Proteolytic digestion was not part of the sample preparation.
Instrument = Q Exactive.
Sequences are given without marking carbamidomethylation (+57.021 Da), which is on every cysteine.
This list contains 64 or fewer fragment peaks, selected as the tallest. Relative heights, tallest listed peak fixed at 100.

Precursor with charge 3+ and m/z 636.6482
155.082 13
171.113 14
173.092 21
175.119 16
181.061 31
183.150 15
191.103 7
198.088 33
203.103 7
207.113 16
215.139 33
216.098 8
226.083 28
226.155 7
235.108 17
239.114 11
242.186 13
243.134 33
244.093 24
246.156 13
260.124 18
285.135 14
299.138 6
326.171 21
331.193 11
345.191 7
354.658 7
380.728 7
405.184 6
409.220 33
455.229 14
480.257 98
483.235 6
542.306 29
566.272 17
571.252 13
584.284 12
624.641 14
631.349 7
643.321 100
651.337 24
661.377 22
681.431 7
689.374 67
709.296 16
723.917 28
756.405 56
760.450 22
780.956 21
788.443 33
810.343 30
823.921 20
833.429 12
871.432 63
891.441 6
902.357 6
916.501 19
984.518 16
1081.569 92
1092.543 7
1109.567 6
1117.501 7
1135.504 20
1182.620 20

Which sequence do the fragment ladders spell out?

The neutral mass calculated from the precursor m/z 636.6482 and charge 3+ is 1906.923 Da.

Stepping through the y ions from the C-terminus, beginning from water plus a proton (19.018):
y1 175.119: +156.101 = R
y2 246.156: +71.037 = A
y3 409.220: +163.064 = Y
y4 480.257: +71.037 = A
y5 643.321: +163.064 = Y
y6 756.405: +113.084 = L/I
y7 871.432: +115.027 = D
y8 984.518: +113.086 = L/I
y9 1081.569: +97.051 = P
y10 1182.620: +101.051 = T
Beyond the last y ion, up to the whole peptide (MH+): 725.31 = a gap of unknown composition

Sequence with mass gaps: (725.31 Da)TPLDLYAYAR. L stands for leucine or isoleucine, which have the same mass.

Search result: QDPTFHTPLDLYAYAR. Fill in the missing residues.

QDPTFH accounts for the 725.31 gap (calc. 725.313).
The whole peptide comes to 1906.921 Da, against 1906.923 measured.

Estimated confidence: 0.99
Interpreted peaks:
643.321: y5
480.257: y4
1081.569: y9
871.432: y7
756.405: y6
409.220: y3
810.343: b7-NH3
226.083: b2-H2O
651.337: y11-H2O++
244.093: b2
326.171: int. PLD
823.921: y14-H2O++
1135.504: b10-NH3
1182.620: y10
235.108: int. YA
207.113: int. YA-CO
175.119: y1
709.296: b6-NH3
984.518: y8
285.135: int. FH
246.156: y2
571.252: b5-H2O
584.284: int. PTFHT
239.114: int. HT
216.098: a2
354.658: b6-H2O++
405.184: b7-H2O++
483.235: int. PTFH